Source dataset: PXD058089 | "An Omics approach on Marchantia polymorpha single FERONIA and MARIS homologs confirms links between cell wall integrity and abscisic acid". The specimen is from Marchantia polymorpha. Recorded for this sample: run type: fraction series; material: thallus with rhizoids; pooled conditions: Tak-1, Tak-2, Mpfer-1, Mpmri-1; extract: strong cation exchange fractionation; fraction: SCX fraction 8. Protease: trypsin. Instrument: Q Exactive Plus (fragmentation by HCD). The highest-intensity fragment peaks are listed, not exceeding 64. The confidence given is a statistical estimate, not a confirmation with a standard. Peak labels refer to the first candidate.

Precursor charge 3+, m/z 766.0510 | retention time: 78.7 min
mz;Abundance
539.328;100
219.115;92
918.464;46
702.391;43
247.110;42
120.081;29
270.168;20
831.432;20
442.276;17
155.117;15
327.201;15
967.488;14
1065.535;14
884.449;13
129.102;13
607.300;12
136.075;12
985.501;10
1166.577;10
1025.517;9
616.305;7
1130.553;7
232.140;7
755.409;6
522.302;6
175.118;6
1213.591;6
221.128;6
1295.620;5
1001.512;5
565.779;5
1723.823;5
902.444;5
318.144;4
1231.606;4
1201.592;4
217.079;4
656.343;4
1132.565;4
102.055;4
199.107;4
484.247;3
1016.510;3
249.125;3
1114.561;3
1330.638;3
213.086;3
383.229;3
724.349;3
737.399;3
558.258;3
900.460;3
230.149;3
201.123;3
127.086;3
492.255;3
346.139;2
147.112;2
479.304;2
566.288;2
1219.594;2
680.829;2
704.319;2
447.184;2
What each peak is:
imm(E): 102.055
imm(F): 120.081
imm(Y): 136.075
y1: 175.118
internal PT: 199.107
internal TV: 201.123
internal SE: 217.079
a2: 219.115
internal TF-CO: 221.128
internal TK: 230.149
y2: 232.140
b2: 247.110
internal TF: 249.125
y5 2+: 270.168
internal PTK: 327.201
y4: 442.276
b9-H2O 2+: 492.255
y5-NH3: 522.302
y5: 539.328
internal PMTVE: 558.258
b10 2+: 565.779
b11-H2O 2+: 607.300
b11 2+: 616.305
internal PTKPMT: 656.343
b12-H2O 2+: 680.829
y6: 702.391
b13-H2O 2+: 724.349
b7-CH4SO: 737.399
y7: 831.432
y8-H2O: 900.460
b8: 902.444
y8: 918.464
b9: 1001.512
y18-H2O 2+: 1016.510
y18 2+: 1025.517
y9: 1065.535
b10: 1130.553
y10: 1166.577
b11-H2O: 1213.591
b11: 1231.606
y11: 1295.620
y15: 1723.823
Call: M[+15.9949]VPTKPMTVETFSEYPPLGR (prob. 99%)
PTMs: oxidation on M1 | Chemical formula: C103H162N24O31S2 | Monoisotopic mass: 2295.1279 Da | Backbone bonds with an ion: 13 of 19